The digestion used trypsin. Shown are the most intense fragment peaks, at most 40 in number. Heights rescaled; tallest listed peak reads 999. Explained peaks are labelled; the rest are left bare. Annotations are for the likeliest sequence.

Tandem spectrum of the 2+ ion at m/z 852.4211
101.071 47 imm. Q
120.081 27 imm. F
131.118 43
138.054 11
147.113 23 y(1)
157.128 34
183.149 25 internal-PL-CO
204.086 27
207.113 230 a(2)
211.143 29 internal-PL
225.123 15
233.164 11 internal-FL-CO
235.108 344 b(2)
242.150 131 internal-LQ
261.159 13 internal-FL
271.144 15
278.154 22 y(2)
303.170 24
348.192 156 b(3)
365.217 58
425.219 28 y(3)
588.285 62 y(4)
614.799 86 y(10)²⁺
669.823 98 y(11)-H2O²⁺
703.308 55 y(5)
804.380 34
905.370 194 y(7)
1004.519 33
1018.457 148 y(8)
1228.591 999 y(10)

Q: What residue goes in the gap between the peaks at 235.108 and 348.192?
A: gap=113.084; residue=leucine or isoleucine (L/I); residue mass=113.084

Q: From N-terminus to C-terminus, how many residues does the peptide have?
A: Number of residues: 14.

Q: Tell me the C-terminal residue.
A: That is lysine (K).

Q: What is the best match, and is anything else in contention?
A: SFLQPLLSDDYFMK
Estimated confidence: 99%
Competing matches: n/a

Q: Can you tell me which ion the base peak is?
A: At m/z 1228.591: y(10), corresponding to the last 10 residues (PLLSDDYFMK), charge 1+.

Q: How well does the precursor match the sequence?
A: The theoretical m/z is 852.4211, which gives an error of 0.0 ppm.

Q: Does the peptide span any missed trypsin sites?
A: None.

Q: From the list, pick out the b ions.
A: b2 and b3.